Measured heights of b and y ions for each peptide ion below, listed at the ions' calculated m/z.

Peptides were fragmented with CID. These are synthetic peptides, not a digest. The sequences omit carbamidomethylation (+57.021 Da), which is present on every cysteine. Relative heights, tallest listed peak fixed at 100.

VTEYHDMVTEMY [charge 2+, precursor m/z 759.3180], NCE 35
313.122	41	y2
330.166	2	b3
442.164	8	y3
488.216	1	b8++
493.229	1	b4
513.207	1	y8++
538.740	2	b9++
543.212	31	y4
594.739	14	y9++
603.261	71	b10++
642.280	7	y5
668.781	100	b11++
709.784	1	y11++
745.315	4	b6
773.321	1	y6
876.356	17	b7
888.348	1	y7
975.424	88	b8
1025.407	1	y8
1076.472	27	b9
1188.470	5	y9
1205.514	89	b10
1317.513	2	y10
1336.555	16	b11
1418.560	1	y11

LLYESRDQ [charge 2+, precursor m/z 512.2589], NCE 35
147.076	1	y1
227.175	28	b2
253.122	1	y4++
262.103	3	y2
381.711	1	b6++
390.239	10	b3
399.175	26	y6++
418.204	4	y3
439.224	1	b7++
455.717	2	y7++
505.237	20	y4
519.281	1	b4
606.313	2	b5
634.279	21	y5
762.414	4	b6
797.342	100	y6
877.441	5	b7
910.427	3	y7

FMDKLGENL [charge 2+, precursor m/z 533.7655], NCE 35
246.145	7	y2
279.116	19	b2
318.165	1	b5++
375.187	3	y3
394.143	7	b3
411.197	1	b7++
432.209	6	y4
468.218	19	b8++
522.238	6	b4
545.293	4	y5
635.322	8	b5
673.388	8	y6
692.344	4	b6
788.415	100	y7
821.386	14	b7
919.455	8	y8
935.429	5	b8